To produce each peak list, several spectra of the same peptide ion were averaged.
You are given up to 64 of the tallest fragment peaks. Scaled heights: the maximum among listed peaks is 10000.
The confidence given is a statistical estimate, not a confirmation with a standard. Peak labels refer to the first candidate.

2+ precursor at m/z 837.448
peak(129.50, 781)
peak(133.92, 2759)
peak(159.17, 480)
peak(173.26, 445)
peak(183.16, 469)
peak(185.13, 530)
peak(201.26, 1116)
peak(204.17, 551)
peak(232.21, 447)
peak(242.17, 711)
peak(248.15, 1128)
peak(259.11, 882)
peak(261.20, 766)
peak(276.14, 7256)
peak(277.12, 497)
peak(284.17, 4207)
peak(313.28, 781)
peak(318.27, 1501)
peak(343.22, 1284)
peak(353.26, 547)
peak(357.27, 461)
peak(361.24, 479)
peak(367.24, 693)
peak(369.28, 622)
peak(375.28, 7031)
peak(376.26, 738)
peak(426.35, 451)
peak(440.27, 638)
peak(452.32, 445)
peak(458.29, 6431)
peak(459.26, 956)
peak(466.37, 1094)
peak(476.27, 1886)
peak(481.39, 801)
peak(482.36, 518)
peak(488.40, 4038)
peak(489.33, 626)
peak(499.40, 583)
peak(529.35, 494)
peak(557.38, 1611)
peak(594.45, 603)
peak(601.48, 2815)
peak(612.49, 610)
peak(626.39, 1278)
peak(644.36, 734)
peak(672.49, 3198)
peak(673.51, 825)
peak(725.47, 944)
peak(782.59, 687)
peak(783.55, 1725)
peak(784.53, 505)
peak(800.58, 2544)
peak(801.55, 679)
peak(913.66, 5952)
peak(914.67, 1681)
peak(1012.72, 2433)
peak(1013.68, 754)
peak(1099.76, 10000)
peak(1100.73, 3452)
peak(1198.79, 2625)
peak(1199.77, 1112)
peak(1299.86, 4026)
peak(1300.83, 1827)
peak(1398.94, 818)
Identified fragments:
ion	m/z
y2 +GK	204.17
y3 +G	261.20
y4 +G	318.27
y6 +LG	488.40
y7 +L	601.48
y8 +A	672.49
y9 +Q	800.58
y10 +L	913.66
y11 +V	1012.72
y12 +S	1099.76
y13 +V	1198.79
y14 +T	1299.86
y15 +V	1398.94
b2 +DC(cam)	276.14
b4 +VT	476.27
y9-H2O	782.59
y9-NH3	783.55
b2-NH3	259.11
b4-H2O	458.29
b5-H2O	557.38
b6-H2O	644.36
a2	248.15
y5 or b3	375.28
b4-H2O 13C	459.26
y6 13C	489.33
y8 13C	673.51
y9-NH3 13C	784.53
y9 13C	801.55
y10 13C	914.67
y11 13C	1013.68
y12 13C	1100.73
y13 13C	1199.77
y14 13C	1300.83
Likeliest peptide: DC(cam)VTVSVLQALLGGGGK - 0.99
PTMs: carbamidomethylation on C2 | Molecular formula: C71H124N20O24S | Calculated mass: 1672.8818 Da | Share of listed intensity explained: 76% | Bonds covered: 13 of 16 | Order taken from the database: D1-C2, L12-G13, G16-K17

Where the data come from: The sample derives from Zea mays. Tandem mass spectra were obtained by HCD. Fragment masses are of low resolution, good to about 0.5 m/z.